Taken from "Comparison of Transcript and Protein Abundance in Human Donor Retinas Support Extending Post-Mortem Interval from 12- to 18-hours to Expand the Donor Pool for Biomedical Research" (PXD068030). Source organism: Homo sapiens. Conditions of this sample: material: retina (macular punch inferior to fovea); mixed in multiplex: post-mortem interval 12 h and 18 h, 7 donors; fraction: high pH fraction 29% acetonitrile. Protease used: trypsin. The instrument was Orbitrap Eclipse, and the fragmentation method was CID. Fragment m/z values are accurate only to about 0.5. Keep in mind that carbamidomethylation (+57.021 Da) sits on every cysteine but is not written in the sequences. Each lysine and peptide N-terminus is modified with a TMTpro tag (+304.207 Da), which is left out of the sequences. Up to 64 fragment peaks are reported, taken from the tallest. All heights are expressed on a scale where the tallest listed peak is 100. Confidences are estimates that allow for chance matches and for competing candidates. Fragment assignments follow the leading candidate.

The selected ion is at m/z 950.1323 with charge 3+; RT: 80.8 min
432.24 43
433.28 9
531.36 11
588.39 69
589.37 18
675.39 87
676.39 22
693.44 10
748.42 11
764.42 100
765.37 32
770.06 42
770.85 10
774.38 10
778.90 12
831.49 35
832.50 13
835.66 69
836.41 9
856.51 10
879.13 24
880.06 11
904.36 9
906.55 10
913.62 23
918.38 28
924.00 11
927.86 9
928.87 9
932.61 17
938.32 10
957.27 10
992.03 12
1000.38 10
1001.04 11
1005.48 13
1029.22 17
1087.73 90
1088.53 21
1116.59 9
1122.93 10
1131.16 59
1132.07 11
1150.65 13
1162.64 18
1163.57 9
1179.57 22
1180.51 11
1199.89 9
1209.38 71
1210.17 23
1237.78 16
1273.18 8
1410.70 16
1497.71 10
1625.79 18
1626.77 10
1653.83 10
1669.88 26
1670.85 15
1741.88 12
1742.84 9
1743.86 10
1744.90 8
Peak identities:
m/z 432.24: y4
m/z 531.36: y5
m/z 588.39: y6
m/z 675.39: y7
m/z 774.38: y8
m/z 831.49: y9
m/z 918.38: y10
m/z 1005.48: y11
m/z 1179.57: y13
m/z 693.44: b3
m/z 764.42: b4
m/z 1162.64: b8
m/z 1669.88: b12
m/z 835.66: b12 2+
m/z 879.13: b13 2+
m/z 1087.73: b18 2+
m/z 1131.16: b19 2+
m/z 1209.38: b21 2+
m/z 1237.78: b22 2+
m/z 1273.18: b23 2+
m/z 913.62: b14-H2O 2+
m/z 1029.22: b17-H2O 2+
m/z 1150.65: b20-H2O 2+
m/z 433.28: y4 13C
m/z 589.37: y6 13C
m/z 676.39: y7 13C
m/z 765.37: b4 13C
m/z 832.50: y9 13C
m/z 1163.57: b8 13C
m/z 1180.51: y13 13C
m/z 1670.85: b12 13C
Proposed sequence: DCLAPSTLCSFISSSSGVSGVGAER - 0.99
Matched intensity: 71%; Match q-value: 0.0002; Species: Homo sapiens; Observed mass: 2847.375 Da; Stretches of unproven order: D1-L3, P5-L8, C9-I12, E24-R25